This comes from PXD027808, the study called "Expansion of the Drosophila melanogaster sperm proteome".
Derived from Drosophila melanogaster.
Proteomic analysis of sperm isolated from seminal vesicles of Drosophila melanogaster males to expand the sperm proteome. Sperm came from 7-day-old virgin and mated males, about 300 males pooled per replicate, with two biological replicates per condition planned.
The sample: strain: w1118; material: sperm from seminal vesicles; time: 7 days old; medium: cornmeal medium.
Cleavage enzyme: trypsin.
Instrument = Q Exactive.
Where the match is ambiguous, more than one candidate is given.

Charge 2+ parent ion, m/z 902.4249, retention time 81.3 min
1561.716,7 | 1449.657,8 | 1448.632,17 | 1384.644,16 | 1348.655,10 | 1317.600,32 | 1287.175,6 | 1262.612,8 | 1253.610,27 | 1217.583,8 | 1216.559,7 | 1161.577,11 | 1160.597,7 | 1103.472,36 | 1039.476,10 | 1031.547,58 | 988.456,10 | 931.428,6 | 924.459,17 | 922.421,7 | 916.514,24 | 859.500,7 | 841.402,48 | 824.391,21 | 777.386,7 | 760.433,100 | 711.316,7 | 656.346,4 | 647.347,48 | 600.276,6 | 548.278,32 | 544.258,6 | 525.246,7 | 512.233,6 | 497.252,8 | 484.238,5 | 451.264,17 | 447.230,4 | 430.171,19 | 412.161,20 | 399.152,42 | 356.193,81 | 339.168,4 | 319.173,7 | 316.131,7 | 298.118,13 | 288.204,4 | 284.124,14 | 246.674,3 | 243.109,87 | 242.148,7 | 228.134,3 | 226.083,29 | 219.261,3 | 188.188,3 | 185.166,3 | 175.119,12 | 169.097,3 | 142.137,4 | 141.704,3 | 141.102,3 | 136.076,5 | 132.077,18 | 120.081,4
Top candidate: NQLMTLDFGM(ox)ADYLR 99%
PTMs: oxidation on M10
Precursor error: +1.2 ppm
Cleavages seen: 10 of 14
Observed mass: 1802.835 Da
Order not shown by the fragments: N1-Q2, G9-D12
Peaks accounted for: {"imm. F": 120.081, "imm. Y": 136.076, "y1": 175.119, "b2-NH3": 226.083, "internal-QL": 242.148, "b2": 243.109, "y2": 288.204, "b3-NH3": 339.168, "b3": 356.193, "y3": 451.264, "y4-H2O": 548.278, "y10-NH3^2": 600.276, "y7-CH4SO": 777.386, "y7": 841.402, "y8-CH4SO": 924.459, "y8": 988.456, "y9-CH4SO": 1039.476, "y9": 1103.472, "y10": 1216.559, "y11-CH4SO": 1253.610, "y11": 1317.600, "y12-CH4SO": 1384.644, "y12": 1448.632, "y13": 1561.716}